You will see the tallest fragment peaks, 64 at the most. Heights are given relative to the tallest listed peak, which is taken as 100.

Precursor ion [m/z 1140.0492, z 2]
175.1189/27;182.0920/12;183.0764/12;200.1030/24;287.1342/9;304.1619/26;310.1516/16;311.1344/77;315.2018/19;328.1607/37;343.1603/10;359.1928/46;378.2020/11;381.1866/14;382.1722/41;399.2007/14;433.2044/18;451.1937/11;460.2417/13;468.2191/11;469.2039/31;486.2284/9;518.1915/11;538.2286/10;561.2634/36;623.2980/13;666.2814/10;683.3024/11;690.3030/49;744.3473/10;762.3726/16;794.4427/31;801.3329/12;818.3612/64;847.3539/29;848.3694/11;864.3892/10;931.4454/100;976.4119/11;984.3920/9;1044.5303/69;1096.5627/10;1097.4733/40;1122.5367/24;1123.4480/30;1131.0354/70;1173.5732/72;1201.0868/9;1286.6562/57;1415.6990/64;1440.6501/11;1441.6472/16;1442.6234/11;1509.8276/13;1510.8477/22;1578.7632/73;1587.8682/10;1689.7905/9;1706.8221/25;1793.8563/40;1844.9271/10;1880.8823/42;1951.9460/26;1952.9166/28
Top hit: QAQASSQYELEILQEQEER (high)
PTMs: none | Formula: C95H151N27O38 | Precursor error: +5.5 ppm | Cleavages seen: 17 of 18 | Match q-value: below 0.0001 | Protein's organism: Nematostella vectensis
Peak annotations: 175.12 y1, 182.09 b2-H2O, 183.08 b2-NH3, 200.10 b2, 287.13 y2-NH3, 304.16 y2, 310.15 b3-H2O, 311.13 b3-NH3, 328.16 b3, 381.19 b4-H2O, 382.17 b4-NH3, 399.20 b4, 433.20 y3, 468.22 b5-H2O, 469.20 b5-NH3, 486.23 b5, 561.26 y4, 683.30 b7-H2O, 690.30 y5, 801.33 y6-NH3, 818.36 y6, 847.35 b8-NH3, 864.39 b8, 931.45 y7, 1044.53 y8, 1131.04 precursor-H2O²⁺, 1173.57 y9, 1286.66 y10, 1415.70 y11, 1578.76 y12, 1689.79 y13-NH3, 1706.82 y13, 1793.86 y14, 1880.88 y15

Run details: Taxon: Nematostella vectensis. Enzyme used for proteolysis: trypsin. Mass spectrometer: Q Exactive. Fragmentation method: HCD.